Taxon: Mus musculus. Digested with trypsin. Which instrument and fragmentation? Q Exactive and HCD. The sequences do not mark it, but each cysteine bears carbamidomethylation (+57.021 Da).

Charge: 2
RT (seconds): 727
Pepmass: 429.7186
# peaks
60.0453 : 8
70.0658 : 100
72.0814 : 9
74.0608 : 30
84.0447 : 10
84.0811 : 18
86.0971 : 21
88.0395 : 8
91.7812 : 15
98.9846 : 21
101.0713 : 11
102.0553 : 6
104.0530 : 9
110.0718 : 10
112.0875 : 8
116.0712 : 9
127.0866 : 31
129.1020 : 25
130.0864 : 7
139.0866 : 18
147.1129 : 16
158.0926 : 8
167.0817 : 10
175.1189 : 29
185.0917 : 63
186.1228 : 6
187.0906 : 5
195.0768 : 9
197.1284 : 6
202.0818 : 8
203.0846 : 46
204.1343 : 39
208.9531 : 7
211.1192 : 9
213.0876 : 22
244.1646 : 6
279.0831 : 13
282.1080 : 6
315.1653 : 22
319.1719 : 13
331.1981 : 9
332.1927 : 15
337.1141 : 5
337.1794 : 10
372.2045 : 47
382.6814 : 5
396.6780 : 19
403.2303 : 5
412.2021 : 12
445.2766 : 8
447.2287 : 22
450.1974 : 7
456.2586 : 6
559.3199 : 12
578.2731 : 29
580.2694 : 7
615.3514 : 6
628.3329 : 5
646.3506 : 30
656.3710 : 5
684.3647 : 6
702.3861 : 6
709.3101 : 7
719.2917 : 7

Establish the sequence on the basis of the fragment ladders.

Precursor: m/z 429.7186; charge: 2+; neutral mass: 857.423 Da.

Start at 19.018 (water plus a proton) and follow the y series from the C-terminus:
y1 147.1129: +128.0951 = K
y2 204.1343: +57.0214 = G
y3 332.1927: +128.0584 = Q
y4 445.2766: +113.0839 = L/I
y5 559.3199: +114.0433 = N
y6 646.3506: +87.0307 = S
Whole peptide (MH+) minus the last y ion: 212.08 = tentatively D + P, order unknown

So far the sequence reads [212.08 Da]SNLQGK, with masses in place of the unread parts. L = Leu or Ile.

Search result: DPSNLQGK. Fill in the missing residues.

Gap 212.08 -> DP (212.080)
The whole peptide comes to 857.424 Da, against 857.423 measured.

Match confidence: 99%
Marked peaks:
mz,ion
147.1129,y1
204.1343,y2
332.1927,y3
445.2766,y4
559.3199,y5
646.3506,y6
372.2045,y7(2+)
213.0876,b2
129.1020,y1-18
130.0864,y1-17
186.1228,y2-18
315.1653,y3-17
195.0768,b2-18
282.1080,b3-18
88.0395,a1
185.0917,a2
202.0818,int(SN)
60.0453,immonium S
70.0658,immonium P
84.0447,immonium Q-17
84.0811,immonium K-17
86.0971,immonium L/I
101.0713,immonium Q
Likely also present: M[Oxidation]MMQSGR (2+, m/z 428.68): y1 175.1189, b2 279.0831, y3 319.1719, y4 447.2287, y5 578.2731, y6 709.3101